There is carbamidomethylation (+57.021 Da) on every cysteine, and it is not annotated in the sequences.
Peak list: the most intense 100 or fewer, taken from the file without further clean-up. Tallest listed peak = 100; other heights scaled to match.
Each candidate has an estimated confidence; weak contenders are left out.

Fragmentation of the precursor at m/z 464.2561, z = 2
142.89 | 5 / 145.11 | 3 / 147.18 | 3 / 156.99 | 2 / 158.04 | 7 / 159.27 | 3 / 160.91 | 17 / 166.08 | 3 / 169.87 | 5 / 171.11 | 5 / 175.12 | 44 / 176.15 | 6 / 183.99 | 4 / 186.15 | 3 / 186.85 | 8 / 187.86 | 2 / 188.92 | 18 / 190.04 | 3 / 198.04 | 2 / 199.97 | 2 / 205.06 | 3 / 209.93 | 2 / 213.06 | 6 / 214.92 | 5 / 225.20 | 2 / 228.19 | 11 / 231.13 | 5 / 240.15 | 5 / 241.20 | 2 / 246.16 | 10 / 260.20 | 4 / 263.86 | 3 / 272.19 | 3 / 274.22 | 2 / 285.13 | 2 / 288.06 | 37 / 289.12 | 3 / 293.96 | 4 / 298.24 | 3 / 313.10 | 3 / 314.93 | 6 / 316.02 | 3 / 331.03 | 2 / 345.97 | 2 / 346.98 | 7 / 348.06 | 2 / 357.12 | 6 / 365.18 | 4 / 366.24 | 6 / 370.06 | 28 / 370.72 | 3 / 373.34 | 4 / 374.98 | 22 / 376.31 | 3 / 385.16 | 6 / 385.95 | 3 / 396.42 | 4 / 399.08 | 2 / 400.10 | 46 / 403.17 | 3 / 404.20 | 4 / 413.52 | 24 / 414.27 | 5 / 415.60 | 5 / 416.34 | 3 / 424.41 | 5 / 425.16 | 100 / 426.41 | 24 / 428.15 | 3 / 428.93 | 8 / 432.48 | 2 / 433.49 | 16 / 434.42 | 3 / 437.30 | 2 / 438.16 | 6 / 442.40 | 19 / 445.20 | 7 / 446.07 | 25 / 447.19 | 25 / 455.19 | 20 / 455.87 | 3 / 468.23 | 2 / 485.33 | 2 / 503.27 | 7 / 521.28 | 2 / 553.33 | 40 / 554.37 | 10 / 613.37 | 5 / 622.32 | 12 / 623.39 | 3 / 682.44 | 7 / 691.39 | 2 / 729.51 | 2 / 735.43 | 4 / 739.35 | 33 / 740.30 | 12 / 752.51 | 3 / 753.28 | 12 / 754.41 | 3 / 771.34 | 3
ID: TSGEKHLR
Est. probability: 0.99
Mods: none; Chemical formula: C38H66N14O13; Calculated monoisotopic mass: 926.4934 Da; Error: +4.6 ppm; Backbone bonds with an ion: 7 of 7; Protein: Large ribosomal subunit protein bL32 (rpmF, P0A7N5); Location: 33-40; Protein's organism: Escherichia coli; Measured neutral mass: 926.498 Da
Peak identities: y1 175.12; y2 288.06; y3 425.16; y4 553.33; y6 739.35; y6²⁺ 370.06; y7²⁺ 413.52; b2 188.92; b3 246.16; b4 374.98; b5 503.27; b7 753.28; b3-H2O 228.19; b6-H2O 622.32; a2 160.91; prec-H2O²⁺ 455.19; y4 M+1 554.37; b6-H2O M+1 623.39; y6 M+1 740.30; b7 M+1 754.41

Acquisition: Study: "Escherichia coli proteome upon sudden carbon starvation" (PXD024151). organism=Escherichia coli. Recorded for this sample: material: cells. Enzyme used for proteolysis: trypsin. The spectra come from LTQ Orbitrap Elite, and fragmentation was by CID. Fragment tolerance: 0.5 m/z.